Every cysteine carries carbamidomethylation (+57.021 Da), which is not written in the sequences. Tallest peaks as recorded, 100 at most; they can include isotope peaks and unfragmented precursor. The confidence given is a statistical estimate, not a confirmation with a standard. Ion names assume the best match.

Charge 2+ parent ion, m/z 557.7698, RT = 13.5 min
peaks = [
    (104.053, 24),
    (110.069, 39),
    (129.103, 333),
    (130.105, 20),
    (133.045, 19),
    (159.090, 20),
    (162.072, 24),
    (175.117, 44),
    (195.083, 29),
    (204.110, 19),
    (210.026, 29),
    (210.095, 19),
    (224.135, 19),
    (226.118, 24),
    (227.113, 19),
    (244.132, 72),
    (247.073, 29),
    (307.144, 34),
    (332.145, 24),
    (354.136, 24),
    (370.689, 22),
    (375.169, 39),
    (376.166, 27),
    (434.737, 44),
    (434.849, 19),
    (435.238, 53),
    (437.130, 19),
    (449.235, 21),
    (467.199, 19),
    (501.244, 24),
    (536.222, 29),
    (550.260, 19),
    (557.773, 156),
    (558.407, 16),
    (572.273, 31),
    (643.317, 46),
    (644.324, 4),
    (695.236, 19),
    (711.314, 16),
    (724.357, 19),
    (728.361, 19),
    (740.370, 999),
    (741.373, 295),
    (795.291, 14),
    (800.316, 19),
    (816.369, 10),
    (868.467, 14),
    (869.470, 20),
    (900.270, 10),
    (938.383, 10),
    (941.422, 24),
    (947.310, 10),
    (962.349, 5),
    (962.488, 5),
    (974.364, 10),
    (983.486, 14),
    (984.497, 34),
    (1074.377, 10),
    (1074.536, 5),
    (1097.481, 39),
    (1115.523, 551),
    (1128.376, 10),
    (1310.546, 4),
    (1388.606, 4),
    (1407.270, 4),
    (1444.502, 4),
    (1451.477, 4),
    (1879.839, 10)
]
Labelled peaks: y1 175.12 | y4 501.24 | y5 572.27 | y6 643.32 | y7 740.37 | y7(2+) 370.69 | y8 868.47 | y8(2+) 434.74 | y9 983.49 | b2 247.07 | b3 375.17 | b7-17 711.31 | p(2+) 557.77 | internal DK 244.13 | immonium M 104.05 | y6 iso1 644.32 | y7 iso1 741.37
Match: MDKPAANPDR, very strong, 99%
Explained intensity: 51%; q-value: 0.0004; From protein: Translation initiation factor IF-2 (infB, Q6HF02); Location: 299-308; Taxon: Bacillus thuringiensis

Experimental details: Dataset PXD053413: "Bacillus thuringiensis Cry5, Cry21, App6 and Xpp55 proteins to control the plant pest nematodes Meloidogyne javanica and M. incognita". Organism(s): Bacillus thuringiensis. Protein (10 µg) reduced with DTT, alkylated with iodoacetamide, trypsin digested; nanoLC on C18 (7–40% acetonitrile, 20 min) with data-dependent acquisition on a TripleTOF 6600plus. Peptides were generated by digestion with trypsin. MS instrument: TripleTOF 6600.